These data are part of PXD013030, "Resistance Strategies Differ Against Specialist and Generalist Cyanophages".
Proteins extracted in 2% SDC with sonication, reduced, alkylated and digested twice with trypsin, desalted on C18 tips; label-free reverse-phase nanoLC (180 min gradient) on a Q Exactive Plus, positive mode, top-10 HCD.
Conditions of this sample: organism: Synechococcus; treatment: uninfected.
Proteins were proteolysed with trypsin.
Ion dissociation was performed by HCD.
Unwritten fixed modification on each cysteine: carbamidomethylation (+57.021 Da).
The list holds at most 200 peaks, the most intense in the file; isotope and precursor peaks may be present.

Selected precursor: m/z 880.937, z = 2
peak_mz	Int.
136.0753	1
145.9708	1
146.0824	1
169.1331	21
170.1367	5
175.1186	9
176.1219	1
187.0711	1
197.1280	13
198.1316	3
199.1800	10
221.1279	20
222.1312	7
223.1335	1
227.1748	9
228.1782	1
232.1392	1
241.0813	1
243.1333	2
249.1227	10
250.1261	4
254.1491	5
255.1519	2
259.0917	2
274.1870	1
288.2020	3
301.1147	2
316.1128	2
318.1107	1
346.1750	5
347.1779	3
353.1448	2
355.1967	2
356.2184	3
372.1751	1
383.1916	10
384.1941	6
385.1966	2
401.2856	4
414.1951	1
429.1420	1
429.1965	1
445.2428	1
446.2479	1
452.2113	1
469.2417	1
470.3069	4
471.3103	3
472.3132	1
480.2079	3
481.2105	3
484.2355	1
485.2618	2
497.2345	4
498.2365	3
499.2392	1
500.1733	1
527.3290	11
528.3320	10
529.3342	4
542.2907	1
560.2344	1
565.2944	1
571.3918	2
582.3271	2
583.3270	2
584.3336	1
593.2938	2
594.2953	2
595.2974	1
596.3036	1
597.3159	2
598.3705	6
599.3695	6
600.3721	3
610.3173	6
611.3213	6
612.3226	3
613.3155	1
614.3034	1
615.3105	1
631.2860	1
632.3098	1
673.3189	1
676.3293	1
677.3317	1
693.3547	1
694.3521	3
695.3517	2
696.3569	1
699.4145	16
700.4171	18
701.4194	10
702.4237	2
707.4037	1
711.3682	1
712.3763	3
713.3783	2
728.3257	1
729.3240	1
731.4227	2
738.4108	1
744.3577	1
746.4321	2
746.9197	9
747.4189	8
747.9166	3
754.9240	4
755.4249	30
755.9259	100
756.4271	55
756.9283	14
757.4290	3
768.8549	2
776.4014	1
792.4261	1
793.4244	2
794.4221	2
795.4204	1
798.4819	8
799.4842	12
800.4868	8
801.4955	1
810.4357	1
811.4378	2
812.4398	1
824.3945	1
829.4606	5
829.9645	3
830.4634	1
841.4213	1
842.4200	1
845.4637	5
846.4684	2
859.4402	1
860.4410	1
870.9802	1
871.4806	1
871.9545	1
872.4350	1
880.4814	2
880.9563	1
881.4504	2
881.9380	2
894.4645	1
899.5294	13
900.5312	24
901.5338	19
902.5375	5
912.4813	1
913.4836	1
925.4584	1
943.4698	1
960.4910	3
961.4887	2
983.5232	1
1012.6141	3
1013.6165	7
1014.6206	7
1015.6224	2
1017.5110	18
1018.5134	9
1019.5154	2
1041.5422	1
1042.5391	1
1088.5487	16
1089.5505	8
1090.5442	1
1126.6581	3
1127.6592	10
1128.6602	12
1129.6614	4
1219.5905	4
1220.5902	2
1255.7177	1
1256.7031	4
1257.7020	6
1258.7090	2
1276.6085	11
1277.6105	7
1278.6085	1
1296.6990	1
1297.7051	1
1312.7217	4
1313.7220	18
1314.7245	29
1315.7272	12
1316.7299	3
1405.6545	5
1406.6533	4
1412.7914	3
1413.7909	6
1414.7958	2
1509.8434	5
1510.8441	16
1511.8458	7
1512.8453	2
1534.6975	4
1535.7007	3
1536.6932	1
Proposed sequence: LLEEGMAGDNCGLLLR - 0.99
Chemical formula: C73H125N21O25S2; Calculated mass: 1759.8597 Da; Matched intensity: 16%; Bond coverage: 14 of 15; Precursor neutral mass: 1759.859 Da; Stretches of unproven order: G12-L13
Matched peaks: 1017.5110 [y9] | 1088.5487 [y10] | 1276.6085 [y12] | 199.1800 [a2] | 227.1748 [b2] | 175.1186 [y1] | 1018.5134 [y9 isotope] | 1089.5505 [y10 isotope] | 1277.6105 [y12 isotope] | 845.4637 [y7] | 1405.6545 [y13] | 1219.5905 [y11] | 401.2856 [y3] | 1406.6533 [y13 isotope] | 1534.6975 [y14] | 960.4910 [y8] | 356.2184 [b3] | 288.2020 [y2] | 1535.7007 [y14 isotope] | 571.3918 [y5] | 1220.5902 [y11 isotope] | 485.2618 [b4] | 731.4227 [y6] | 846.4684 [y7 isotope] | 961.4887 [y8 isotope] | 1019.5154 [y9 2nd isotope] | 1278.6085 [y12 2nd isotope] | 673.3189 [b6] | 1090.5442 [y10 2nd isotope] | 1536.6932 [y14 2nd isotope] | 228.1782 [b2 isotope] | 176.1219 [y1 isotope] | 943.4698 [y8-NH3] | 824.3945 [y15++] | 744.3577 [b7]